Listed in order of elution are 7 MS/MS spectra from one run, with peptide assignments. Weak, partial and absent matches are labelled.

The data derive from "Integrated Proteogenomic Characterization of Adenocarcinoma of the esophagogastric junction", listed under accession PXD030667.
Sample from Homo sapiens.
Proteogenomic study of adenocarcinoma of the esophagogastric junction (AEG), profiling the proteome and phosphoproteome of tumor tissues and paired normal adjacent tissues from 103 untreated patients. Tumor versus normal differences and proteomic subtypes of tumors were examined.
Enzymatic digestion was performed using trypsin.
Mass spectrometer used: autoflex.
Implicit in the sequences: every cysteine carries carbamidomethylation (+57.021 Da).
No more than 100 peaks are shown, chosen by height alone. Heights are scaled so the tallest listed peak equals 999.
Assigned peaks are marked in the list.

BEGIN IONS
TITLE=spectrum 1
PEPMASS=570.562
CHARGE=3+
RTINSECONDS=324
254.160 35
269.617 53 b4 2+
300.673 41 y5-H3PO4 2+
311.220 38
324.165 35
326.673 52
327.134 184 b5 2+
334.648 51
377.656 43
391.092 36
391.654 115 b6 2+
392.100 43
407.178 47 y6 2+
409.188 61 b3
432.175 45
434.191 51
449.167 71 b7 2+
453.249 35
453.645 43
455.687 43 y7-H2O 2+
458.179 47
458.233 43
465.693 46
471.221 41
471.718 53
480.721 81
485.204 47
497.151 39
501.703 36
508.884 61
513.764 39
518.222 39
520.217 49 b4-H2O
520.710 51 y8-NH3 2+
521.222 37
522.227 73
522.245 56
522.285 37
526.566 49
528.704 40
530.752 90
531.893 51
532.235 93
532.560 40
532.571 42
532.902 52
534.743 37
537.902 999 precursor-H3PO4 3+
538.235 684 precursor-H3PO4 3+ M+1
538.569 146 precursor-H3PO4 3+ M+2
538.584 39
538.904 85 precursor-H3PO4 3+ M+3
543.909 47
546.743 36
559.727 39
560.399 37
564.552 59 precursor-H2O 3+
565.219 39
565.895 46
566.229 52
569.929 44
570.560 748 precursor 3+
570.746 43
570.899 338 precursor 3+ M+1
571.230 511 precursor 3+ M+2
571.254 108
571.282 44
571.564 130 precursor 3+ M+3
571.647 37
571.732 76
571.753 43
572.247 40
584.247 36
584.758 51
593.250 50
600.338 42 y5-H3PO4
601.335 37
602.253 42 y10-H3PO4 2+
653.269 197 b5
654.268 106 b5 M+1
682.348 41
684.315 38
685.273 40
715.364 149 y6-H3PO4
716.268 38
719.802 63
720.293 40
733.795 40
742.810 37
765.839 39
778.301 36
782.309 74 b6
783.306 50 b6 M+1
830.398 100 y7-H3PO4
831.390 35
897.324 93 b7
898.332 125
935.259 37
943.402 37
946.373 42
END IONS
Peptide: RHDEDEDDS(+79.97)LKDR
Assignment confidence: 0.99
Runners-up: none found
Backbone bonds with an ion: 5 of 12; Stretches of unproven order: R1-D3, D8-R13

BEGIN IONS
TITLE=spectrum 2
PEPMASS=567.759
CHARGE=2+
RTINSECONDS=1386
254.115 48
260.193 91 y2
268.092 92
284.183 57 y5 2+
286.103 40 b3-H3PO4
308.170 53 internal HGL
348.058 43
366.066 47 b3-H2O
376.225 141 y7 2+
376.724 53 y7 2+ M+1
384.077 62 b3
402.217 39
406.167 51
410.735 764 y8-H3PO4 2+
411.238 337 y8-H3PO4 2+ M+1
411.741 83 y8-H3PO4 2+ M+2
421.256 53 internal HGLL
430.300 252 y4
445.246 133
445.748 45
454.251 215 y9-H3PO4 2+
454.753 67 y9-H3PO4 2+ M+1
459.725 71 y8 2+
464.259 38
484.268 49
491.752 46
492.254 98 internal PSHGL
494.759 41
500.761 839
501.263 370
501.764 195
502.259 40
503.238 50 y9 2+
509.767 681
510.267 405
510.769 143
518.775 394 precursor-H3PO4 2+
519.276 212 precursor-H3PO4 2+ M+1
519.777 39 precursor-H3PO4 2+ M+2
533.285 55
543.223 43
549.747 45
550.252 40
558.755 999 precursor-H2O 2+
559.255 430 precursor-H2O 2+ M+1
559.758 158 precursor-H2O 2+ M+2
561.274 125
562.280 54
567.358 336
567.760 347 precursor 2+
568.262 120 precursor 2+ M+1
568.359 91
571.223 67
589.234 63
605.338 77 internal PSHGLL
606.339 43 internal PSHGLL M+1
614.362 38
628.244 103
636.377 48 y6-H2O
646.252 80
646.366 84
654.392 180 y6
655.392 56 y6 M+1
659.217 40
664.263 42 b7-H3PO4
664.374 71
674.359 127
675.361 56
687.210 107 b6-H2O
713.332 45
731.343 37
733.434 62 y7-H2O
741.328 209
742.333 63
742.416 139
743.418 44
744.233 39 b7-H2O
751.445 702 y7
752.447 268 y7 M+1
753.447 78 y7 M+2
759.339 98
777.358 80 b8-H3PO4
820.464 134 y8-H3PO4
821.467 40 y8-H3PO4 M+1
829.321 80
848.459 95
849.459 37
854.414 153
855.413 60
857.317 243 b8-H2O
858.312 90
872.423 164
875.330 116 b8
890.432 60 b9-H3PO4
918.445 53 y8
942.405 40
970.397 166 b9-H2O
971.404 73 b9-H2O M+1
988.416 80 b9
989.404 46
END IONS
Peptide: ESS(+79.97)PSHGLLK
Assignment confidence: 0.99
Runners-up: none found
Backbone bonds with an ion: 8 of 9; Stretches of unproven order: G7-L8

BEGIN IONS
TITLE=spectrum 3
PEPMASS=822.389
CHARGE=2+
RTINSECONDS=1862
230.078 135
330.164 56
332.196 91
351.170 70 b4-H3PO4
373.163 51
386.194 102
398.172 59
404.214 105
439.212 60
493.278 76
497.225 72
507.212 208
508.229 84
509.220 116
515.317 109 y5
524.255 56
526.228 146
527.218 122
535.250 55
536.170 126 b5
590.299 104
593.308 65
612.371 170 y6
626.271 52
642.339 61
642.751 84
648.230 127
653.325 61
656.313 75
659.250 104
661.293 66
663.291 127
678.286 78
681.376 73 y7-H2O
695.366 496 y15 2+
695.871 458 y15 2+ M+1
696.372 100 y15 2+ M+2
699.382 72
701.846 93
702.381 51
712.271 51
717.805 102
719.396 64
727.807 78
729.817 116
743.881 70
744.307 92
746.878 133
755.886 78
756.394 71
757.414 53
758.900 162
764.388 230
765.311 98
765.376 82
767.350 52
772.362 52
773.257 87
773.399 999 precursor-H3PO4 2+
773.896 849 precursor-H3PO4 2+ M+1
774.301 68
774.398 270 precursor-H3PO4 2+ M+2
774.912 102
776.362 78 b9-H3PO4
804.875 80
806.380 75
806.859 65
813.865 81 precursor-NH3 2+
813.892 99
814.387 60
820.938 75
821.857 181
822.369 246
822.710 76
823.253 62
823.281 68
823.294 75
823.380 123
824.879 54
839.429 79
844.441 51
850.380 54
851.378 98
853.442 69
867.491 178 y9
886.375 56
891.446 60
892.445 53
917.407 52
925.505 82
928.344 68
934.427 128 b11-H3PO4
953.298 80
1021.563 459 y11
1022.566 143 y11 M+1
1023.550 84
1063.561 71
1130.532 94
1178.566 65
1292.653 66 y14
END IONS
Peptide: SS(+79.97)PPSSPGPASPGPLTK
Assignment confidence: 0.75
Runners-up: S(+79.97)SPPSSPGPASPGPLTK 0.25
Localization is not certain.

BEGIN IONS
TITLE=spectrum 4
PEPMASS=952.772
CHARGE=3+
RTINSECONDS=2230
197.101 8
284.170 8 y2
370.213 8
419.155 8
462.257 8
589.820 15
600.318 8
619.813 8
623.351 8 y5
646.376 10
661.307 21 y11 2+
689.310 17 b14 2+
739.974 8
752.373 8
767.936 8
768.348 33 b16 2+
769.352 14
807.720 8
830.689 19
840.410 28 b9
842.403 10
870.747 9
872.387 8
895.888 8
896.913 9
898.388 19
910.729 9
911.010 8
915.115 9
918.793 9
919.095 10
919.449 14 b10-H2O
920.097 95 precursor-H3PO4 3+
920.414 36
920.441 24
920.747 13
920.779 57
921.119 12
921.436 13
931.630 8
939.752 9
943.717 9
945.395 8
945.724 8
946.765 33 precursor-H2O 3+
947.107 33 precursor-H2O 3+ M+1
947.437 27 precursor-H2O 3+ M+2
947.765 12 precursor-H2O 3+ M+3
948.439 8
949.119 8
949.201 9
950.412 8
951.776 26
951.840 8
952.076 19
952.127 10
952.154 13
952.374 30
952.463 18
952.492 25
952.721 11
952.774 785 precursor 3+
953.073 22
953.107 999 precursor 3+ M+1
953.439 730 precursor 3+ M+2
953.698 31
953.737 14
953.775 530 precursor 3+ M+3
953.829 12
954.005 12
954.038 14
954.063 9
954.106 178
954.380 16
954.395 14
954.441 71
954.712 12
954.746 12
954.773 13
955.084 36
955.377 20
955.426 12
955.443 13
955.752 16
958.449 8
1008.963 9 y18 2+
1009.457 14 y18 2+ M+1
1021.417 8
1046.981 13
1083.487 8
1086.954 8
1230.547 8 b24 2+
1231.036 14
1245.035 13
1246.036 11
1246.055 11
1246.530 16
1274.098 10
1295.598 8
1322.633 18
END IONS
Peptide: VPAEGSEGLPESHSGTPGY(+79.97)LTSPELHK
Assignment confidence: 0.55
Runners-up: VPAEGSEGLPESHSGTPGYLTS(+79.97)PELHK 0.25; VPAEGSEGLPESHSGTPGYLT(+79.97)SPELHK 0.05
Localization is not certain.

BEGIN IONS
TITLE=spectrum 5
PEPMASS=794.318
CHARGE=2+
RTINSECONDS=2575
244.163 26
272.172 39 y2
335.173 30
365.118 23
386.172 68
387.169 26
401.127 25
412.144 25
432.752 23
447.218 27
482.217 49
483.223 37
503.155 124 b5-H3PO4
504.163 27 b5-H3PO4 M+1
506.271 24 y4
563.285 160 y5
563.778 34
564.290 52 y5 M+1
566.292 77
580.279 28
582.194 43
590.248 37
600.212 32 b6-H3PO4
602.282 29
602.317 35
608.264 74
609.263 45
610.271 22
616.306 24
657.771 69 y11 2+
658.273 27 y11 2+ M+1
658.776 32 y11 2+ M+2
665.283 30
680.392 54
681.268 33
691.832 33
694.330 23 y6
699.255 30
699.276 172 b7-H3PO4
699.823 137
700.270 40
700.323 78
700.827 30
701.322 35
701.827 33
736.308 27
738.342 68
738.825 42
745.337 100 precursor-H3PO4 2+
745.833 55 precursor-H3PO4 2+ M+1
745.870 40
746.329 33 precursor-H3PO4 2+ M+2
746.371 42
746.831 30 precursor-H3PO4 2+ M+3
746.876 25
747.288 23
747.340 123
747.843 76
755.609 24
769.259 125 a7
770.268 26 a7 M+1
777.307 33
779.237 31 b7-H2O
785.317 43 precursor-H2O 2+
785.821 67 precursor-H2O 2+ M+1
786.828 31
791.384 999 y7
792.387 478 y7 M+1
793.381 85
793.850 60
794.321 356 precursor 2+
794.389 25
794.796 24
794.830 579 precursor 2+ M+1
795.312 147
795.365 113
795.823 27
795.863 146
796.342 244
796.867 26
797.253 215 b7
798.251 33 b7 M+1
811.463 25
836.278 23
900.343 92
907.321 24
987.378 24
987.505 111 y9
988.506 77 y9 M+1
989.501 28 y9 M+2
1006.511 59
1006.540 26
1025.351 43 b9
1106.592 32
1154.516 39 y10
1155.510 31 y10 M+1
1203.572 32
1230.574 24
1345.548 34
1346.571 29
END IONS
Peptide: SGECS(+79.97)PVPMGSFPR
Assignment confidence: 0.99
Runners-up: none found
Backbone bonds with an ion: 8 of 13; Stretches of unproven order: S1-E3, P6-V7, S11-F12, P13-R14

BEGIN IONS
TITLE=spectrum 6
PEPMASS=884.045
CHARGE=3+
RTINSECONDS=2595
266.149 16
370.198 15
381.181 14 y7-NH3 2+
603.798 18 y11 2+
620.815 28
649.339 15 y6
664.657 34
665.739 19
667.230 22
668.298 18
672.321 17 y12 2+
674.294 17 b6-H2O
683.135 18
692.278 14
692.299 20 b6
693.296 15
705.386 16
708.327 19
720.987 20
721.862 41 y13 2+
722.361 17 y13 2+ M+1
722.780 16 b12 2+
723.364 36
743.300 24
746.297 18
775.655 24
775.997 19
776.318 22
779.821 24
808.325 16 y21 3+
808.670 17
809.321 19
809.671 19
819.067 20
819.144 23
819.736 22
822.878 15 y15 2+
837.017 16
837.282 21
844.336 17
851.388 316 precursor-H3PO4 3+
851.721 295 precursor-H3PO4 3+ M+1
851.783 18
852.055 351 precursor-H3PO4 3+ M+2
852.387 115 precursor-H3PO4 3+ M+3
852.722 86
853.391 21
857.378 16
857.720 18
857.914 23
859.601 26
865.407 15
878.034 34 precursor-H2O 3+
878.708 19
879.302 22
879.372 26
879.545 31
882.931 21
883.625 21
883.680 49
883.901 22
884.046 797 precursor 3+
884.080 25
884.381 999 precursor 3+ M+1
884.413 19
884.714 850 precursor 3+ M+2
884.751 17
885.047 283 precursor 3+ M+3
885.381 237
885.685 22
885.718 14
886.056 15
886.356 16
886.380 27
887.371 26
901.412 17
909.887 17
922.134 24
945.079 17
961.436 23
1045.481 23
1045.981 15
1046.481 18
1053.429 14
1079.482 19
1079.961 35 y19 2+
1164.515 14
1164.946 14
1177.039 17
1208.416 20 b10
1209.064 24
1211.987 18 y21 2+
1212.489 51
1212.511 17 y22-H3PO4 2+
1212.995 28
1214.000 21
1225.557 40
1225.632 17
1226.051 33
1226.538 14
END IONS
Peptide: KVPS(+79.97)EAS(+79.97)FSDVHLEEGESNSLTK
Assignment confidence: 0.80
Runners-up: KVPS(+79.97)EASFS(+79.97)DVHLEEGESNSLTK 0.15
Localization is not certain.

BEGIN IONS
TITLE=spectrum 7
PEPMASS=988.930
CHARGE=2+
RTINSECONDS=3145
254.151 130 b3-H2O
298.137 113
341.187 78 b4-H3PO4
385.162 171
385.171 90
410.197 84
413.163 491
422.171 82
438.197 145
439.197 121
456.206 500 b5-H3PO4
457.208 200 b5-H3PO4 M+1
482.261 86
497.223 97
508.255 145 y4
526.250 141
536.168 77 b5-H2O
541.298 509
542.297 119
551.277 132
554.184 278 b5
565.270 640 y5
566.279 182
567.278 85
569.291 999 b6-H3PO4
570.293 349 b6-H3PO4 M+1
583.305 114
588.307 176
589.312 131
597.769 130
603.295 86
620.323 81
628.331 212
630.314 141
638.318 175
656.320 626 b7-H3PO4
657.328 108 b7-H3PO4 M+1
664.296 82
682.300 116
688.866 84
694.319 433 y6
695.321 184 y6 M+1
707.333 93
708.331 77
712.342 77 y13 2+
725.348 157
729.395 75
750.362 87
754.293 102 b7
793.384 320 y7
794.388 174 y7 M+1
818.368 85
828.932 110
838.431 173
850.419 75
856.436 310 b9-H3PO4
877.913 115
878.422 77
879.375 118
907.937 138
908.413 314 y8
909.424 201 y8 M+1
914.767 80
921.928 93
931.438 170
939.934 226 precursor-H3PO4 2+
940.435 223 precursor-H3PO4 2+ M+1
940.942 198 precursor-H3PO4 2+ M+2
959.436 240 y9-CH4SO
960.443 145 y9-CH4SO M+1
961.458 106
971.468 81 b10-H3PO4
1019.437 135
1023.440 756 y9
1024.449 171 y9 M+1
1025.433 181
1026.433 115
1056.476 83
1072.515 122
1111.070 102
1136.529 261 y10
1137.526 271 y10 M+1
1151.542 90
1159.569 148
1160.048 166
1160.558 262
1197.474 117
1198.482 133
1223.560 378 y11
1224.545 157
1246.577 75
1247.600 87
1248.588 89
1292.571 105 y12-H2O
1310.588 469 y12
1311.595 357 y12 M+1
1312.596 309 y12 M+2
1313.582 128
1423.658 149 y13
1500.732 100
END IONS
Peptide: ASLS(+79.97)DLSSLDDVEGM(+15.99)SVR
Assignment confidence: 0.50
Runners-up: AS(+79.97)LSDLSSLDDVEGM(+15.99)SVR 0.45
Localization is not certain.